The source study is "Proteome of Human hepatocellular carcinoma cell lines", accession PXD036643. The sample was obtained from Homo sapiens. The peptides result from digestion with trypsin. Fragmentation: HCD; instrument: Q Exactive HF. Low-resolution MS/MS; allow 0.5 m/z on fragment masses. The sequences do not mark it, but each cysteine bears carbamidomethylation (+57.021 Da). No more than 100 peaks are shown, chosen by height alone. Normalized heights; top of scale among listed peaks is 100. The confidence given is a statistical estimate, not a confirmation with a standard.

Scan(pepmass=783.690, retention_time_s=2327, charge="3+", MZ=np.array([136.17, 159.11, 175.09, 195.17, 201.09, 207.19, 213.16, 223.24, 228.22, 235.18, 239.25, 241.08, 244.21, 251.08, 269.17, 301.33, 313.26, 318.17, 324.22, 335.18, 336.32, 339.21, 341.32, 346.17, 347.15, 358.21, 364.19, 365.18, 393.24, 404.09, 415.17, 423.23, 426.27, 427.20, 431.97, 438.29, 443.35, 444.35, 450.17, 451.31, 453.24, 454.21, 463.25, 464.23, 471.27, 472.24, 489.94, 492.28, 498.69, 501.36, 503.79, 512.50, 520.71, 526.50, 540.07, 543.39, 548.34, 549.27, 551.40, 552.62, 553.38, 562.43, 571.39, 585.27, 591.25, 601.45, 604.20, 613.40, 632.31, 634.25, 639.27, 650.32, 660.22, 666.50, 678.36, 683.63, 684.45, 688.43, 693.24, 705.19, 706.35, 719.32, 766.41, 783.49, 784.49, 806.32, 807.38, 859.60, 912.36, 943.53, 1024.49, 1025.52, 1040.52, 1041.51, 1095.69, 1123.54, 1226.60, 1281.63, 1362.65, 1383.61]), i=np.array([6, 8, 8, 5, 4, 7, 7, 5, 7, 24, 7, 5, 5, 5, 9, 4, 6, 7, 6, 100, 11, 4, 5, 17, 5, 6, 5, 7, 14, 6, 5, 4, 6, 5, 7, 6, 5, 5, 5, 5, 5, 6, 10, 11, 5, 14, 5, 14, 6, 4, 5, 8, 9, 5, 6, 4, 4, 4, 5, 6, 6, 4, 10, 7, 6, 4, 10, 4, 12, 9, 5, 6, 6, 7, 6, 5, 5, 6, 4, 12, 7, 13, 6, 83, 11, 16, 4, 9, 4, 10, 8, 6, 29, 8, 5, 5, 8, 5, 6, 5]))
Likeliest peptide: YSIMHPGTHVWPHTGPTN(deam)CR, 99%
Modifications: deamidation on N18
Molecular formula: C103H149N31O29S2
Explained intensity: 36%
Bonds covered: 12 of 19
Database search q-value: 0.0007
Protein: Aspartyl/asparaginyl beta-hydroxylase (ASPH, Q12797)
Position in protein: 667-686
Protein's organism: Homo sapiens
Order not fixed by the main ion series: Y1-S2, M4-H5, P6-H9, G15-T17
Fragment matches: y1 (175.09), y2 (335.18), y3 (450.17), y6 (705.19), y7 (806.32), y8 (943.53), y8++ (472.24), y9 (1040.52), y9++ (520.71), y10 (1226.60), y15++ (859.60), b2 (251.08), b3 (364.19), b5 (632.31), b9 (1024.49), b10 (1123.54), b10++ (562.43), b17+++ (634.25), y2-NH3 (318.17), b3-H2O (346.17), immonium W (159.11), y7 13C (807.38), b9 13C (1025.52), y9 13C (1041.51)